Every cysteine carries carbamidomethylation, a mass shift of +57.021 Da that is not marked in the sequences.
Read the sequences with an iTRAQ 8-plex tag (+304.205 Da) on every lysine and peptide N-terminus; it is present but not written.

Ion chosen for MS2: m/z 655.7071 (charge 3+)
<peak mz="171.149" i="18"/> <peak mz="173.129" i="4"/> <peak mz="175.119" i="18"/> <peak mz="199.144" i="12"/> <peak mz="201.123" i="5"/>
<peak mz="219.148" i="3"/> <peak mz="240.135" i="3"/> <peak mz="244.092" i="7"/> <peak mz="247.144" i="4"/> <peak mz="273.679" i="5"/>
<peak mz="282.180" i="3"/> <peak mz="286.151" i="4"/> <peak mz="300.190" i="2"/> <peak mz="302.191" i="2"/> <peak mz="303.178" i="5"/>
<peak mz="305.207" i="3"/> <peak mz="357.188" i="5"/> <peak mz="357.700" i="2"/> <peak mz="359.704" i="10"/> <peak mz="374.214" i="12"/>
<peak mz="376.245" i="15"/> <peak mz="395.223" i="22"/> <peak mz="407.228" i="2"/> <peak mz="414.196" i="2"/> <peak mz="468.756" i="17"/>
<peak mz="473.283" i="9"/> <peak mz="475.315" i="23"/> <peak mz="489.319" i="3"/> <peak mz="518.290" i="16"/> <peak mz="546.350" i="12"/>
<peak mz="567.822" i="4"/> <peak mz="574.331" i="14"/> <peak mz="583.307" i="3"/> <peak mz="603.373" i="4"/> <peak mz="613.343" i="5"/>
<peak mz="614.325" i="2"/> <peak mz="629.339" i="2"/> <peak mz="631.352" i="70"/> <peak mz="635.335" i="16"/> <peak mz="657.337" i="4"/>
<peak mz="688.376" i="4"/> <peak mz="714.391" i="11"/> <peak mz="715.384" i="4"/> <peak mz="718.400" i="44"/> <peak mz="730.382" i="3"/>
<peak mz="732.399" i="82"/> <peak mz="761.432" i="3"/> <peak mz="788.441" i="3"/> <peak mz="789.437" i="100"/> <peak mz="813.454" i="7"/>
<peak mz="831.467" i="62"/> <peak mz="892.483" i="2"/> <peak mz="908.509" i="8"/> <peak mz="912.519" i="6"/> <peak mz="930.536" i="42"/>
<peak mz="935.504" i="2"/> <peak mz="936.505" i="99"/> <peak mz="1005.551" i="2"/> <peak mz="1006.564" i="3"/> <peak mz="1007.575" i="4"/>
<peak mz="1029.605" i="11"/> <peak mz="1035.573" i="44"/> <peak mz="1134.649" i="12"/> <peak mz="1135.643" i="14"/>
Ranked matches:
#1 AVAGDAFVVVTGTVAQR (0.99)
Modified residues: only the fixed ones
Theoretical neutral mass: 1964.0998 Da
Matched intensity: 86%
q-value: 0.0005
Protein's organism: Phaeodactylum tricornutum
Order not fixed by the main ion series: none
Labelled peaks: 789.437 b6 | 936.505 b7 | 732.399 y7 | 631.352 y6 | 831.467 y8 | 1035.573 b8 | 718.400 b5 | 930.536 y9 | 475.315 b2 | 175.119 y1 | 171.149 internal VV-CO | 376.245 b1 | 1135.643 b9 13C | 574.331 y5 | 374.214 y3 | 546.350 b3 | 199.144 internal VV | 1134.649 b9 | 714.391 y7-H2O | 1029.605 y10 | 473.283 y4 | 908.509 a7 | 244.092 internal AGD | 813.454 y8-H2O | 912.519 y9-H2O | 357.188 y3-NH3 | 613.343 y6-H2O | 201.123 internal VT | 303.178 y2 | 715.384 y7-NH3 | 173.129 internal VT-CO | 286.151 y2-NH3 | 603.373 b4 | 247.144 internal FV | 1007.575 a8 | 219.148 internal FV-CO | 282.180 internal VVT-H2O | 407.228 y8-H2O²⁺ | 614.325 y6-NH3 | 300.190 internal VVT | 357.700 y7-H2O²⁺

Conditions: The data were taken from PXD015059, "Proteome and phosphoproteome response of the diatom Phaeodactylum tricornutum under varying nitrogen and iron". This sample is of Phaeodactylum tricornutum origin. Recorded for this sample: material: cells. The peptides result from digestion with trypsin. Run on LTQ Orbitrap Velos.